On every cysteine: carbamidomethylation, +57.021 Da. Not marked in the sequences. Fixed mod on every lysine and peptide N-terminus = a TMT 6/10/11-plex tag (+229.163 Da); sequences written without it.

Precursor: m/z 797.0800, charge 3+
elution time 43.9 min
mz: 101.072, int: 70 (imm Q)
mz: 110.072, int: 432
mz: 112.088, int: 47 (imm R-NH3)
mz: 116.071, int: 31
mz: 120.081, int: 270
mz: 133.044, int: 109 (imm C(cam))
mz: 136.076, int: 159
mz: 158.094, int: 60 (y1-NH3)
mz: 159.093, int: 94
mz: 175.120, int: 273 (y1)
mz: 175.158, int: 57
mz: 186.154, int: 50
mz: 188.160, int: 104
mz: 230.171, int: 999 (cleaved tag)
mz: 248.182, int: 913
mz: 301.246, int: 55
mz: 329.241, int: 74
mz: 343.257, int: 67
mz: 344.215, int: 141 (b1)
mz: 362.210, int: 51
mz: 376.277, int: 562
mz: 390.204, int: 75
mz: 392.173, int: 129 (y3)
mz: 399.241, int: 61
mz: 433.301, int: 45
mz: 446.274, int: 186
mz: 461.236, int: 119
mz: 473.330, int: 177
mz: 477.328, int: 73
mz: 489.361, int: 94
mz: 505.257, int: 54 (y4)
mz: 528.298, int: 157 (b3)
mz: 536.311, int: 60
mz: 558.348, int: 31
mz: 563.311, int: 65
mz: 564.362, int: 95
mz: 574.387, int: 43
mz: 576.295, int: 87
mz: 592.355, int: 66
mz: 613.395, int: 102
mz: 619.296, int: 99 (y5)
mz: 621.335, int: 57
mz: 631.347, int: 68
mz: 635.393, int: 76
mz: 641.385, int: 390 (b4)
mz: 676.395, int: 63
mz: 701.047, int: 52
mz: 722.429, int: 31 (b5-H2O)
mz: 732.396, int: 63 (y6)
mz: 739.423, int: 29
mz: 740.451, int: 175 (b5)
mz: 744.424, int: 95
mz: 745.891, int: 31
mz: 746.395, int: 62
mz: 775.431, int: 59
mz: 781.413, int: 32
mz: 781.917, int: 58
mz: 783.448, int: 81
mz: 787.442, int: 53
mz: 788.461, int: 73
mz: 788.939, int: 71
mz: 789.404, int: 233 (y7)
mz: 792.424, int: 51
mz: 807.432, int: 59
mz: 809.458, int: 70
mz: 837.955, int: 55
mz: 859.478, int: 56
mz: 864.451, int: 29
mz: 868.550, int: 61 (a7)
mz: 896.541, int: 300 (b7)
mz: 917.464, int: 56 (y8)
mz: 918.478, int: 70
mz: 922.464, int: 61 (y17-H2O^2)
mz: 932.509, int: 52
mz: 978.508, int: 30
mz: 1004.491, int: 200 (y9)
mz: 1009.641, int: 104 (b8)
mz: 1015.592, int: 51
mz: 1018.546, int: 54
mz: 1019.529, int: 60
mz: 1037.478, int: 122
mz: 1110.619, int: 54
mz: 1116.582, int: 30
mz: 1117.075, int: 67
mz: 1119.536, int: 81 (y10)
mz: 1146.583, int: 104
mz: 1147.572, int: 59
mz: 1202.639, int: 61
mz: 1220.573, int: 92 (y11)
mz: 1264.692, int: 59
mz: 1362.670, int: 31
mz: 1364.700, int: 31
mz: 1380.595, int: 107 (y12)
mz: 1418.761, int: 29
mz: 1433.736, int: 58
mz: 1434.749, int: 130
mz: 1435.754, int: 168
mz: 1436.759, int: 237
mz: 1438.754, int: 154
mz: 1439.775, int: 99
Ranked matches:
1. NPSIVGVLCTDSQGLNLGCR (near certain, 99%)
PTMs: only the fixed ones
Calculated monoisotopic mass: 2388.2093 Da
Error: +3.7 ppm
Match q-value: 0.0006
Protein match: Ragulator complex protein LAMTOR5 (LAMTOR5, O43504)
Protein's organism: Homo sapiens
Measured neutral mass: 2388.218 Da
Order taken from the database: P2-S3, G6-V7, G18-C19

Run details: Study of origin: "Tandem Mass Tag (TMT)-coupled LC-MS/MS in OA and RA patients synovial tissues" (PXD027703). The sample originates from Homo sapiens. Sample details: run type: fraction series; material: synovial tissue; mixed groups: rheumatoid arthritis pools and osteoarthritis pools; extract: high pH reversed-phase peptide fraction. The protein sample was treated with trypsin for digestion. Instrument: Q Exactive (fragmentation by HCD).